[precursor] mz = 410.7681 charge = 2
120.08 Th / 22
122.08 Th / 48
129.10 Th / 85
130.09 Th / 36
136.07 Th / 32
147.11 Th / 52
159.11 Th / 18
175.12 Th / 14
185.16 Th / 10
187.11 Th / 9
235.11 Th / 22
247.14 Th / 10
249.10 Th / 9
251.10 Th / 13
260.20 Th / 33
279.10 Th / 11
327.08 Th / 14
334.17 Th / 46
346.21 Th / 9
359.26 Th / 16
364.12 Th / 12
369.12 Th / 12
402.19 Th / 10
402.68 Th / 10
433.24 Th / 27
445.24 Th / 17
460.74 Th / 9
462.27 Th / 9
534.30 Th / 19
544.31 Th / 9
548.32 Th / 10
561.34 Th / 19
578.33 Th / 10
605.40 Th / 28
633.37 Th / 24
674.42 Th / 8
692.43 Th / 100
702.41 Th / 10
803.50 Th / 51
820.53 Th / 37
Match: KSFVVLK
Confidence in the match: 99%
Other possibilities: none close
Elemental formula: C40H69N9O9 | Calculated monoisotopic mass: 819.5218 Da | Matched intensity: 59% | Cleavages seen: 5 of 6 | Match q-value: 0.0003 | Protein match: Protein TIC 214 (TIC214, P56785) | Location: 924-930 | Neutral mass: 819.522 Da | Residues the ladder does not order: F3-V4
Peaks accounted for: Imm-F (120.08); y1-H2O+ (129.10); y1-NH3+ (130.09); y1+ (147.11); y2+ (260.20); internal SFV (334.17); internal FVV (346.21); y3+ (359.26); internal SFVV (433.24); b4-NH3+ (445.24); b4+ (462.27); b5-NH3+ (544.31); b5+ (561.34); y5+ (605.40); b6+ (674.42); y6+ (692.43); prec+ (820.53)

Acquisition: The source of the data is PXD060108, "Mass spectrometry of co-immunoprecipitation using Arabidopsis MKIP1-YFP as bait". This sample is of Arabidopsis thaliana origin. Co-immunoprecipitation with anti-YFP beads coupled to shotgun proteomics was used to identify proteins bound to the plastid protein MKIP1 in Arabidopsis lines expressing MKIP1-YFP, with untransformed wild-type (Col-0) plants as controls. Three independent experiments with multiple replicate plants were analysed separately. Sample details: strain: Col-0; extract: anti-YFP co-immunoprecipitate. Peptides were produced with trypsin as the protease. Instrument for these spectra: Q Exactive. Multiply charged fragments may be listed at their singly charged m/z, since the data were charge-deconvoluted.